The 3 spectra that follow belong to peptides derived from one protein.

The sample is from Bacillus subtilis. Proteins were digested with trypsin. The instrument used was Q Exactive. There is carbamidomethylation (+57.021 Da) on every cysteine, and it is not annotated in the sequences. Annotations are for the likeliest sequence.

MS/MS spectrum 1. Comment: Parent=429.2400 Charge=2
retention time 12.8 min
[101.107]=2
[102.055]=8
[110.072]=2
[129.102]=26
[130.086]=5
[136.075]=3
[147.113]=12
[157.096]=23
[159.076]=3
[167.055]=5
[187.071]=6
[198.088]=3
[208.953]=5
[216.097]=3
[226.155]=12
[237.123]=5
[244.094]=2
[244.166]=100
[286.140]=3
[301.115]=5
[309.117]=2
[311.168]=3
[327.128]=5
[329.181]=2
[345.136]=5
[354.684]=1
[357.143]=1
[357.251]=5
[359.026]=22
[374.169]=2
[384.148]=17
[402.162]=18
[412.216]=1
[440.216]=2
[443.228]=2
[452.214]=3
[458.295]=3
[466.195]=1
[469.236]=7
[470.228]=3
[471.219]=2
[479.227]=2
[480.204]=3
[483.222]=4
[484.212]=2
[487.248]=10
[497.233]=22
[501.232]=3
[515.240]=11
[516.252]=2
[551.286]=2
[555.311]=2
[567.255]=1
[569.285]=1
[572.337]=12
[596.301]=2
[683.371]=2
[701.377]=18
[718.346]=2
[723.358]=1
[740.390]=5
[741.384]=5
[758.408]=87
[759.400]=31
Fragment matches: [(147.11, "y(1) +K"), (244.17, "y(2) +P"), (357.25, "y(3) +I"), (458.30, "y(4) +T"), (572.34, "y(5) +N"), (701.38, "y(6) +E"), (758.41, "y(7) +G"), (157.10, "b(2) +VG"), (286.14, "b(3) +E"), (501.23, "b(5) +NT"), (130.09, "y(1)-NH3"), (226.16, "y(2)-H2O"), (555.31, "y(5)-NH3"), (683.37, "y(6)-H2O"), (740.39, "y(7)-H2O"), (741.38, "y(7)-NH3"), (483.22, "b(5)-H2O"), (484.21, "b(5)-NH3"), (596.30, "b(6)-H2O"), (129.10, "a(2)"), (159.08, "internal-GE-CO"), (187.07, "internal-GE"), (198.09, "internal-NT-H2O"), (216.10, "internal-NT"), (244.09, "internal-EN"), (301.12, "internal-GEN"), (329.18, "internal-NTI"), (402.16, "internal-GENT"), (101.11, "immonium K"), (102.06, "immonium E")]
Suggested sequence: VGENTIPK [0.99]

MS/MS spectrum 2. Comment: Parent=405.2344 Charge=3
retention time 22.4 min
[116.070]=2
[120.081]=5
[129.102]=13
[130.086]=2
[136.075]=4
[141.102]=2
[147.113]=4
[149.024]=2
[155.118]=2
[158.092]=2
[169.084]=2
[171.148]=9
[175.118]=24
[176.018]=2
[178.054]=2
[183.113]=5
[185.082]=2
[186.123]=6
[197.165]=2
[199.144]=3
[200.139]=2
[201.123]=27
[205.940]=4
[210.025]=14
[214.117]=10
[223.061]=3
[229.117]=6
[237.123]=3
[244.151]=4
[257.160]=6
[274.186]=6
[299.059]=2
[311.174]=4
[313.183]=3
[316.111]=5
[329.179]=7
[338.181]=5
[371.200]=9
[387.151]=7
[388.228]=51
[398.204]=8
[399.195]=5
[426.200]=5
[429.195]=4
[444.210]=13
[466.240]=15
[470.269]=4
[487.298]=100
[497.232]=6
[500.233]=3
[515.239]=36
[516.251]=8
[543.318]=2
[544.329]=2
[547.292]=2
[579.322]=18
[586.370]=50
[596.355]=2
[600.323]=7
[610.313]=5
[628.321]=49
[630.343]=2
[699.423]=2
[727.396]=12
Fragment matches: [(175.12, "y(1) +R"), (274.19, "y(2) +V"), (388.23, "y(3) +N"), (487.30, "y(4) +V"), (244.15, "y(4) 2+"), (586.37, "y(5) +V"), (200.14, "b(2) +KA"), (329.18, "b(3) +E"), (444.21, "b(4) +D"), (515.24, "b(5) +A"), (628.32, "b(6) +L"), (727.40, "b(7) +V"), (158.09, "y(1)-NH3"), (257.16, "y(2)-NH3"), (371.20, "y(3)-NH3"), (470.27, "y(4)-NH3"), (183.11, "b(2)-NH3"), (311.17, "b(3)-H2O"), (426.20, "b(4)-H2O"), (497.23, "b(5)-H2O"), (610.31, "b(6)-H2O"), (171.15, "internal-VV-CO"), (186.12, "internal-VN-CO"), (199.14, "internal-VV"), (214.12, "internal-VN"), (313.18, "internal-VVN"), (316.11, "internal-AED"), (387.15, "internal-AEDA"), (429.20, "internal-EDAL")]
Suggested sequence: KAEDALVVNVR [0.99]

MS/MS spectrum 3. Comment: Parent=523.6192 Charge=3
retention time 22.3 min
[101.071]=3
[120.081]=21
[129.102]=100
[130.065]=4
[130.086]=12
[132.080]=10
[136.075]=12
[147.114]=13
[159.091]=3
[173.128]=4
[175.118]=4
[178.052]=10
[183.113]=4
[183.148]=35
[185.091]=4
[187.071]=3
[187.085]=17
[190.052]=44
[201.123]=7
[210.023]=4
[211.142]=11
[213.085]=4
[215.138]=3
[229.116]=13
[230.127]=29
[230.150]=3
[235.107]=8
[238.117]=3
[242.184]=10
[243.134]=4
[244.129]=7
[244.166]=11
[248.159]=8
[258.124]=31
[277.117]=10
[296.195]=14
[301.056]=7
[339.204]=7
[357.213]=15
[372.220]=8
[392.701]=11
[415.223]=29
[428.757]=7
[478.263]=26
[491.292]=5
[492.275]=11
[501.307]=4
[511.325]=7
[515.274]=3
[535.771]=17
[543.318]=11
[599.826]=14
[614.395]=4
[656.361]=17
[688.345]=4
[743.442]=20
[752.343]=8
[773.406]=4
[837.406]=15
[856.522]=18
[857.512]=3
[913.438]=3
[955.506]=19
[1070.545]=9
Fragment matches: [(147.11, "y(1) +K"), (415.22, "y(4) +PGN"), (543.32, "y(5) +K"), (743.44, "y(7) +SI"), (372.22, "y(7) 2+"), (955.51, "y(9) +PD"), (478.26, "y(9) 2+"), (1070.55, "y(10) +D"), (535.77, "y(10) 2+"), (599.83, "y(11) 2+ +K"), (656.36, "y(12) 2+ +L"), (258.12, "b(2) +AW"), (913.44, "b(8)"), (129.10, "y(1)-H2O"), (130.09, "y(1)-NH3"), (244.13, "y(2)-NH3"), (230.13, "a(2)"), (357.21, "internal-LKD"), (159.09, "immonium W")]
Suggested sequence: AWLKDPDSIKPGNK [0.99]

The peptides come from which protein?
Cytochrome c oxidase subunit 2 (ctaC, P24011).

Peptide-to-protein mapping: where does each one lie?
VGENTIPK (73-80), KAEDALVVNVR (126-136), AWLKDPDSIKPGNK (315-328).

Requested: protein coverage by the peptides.
Out of 356 residues, 33; that is 9%.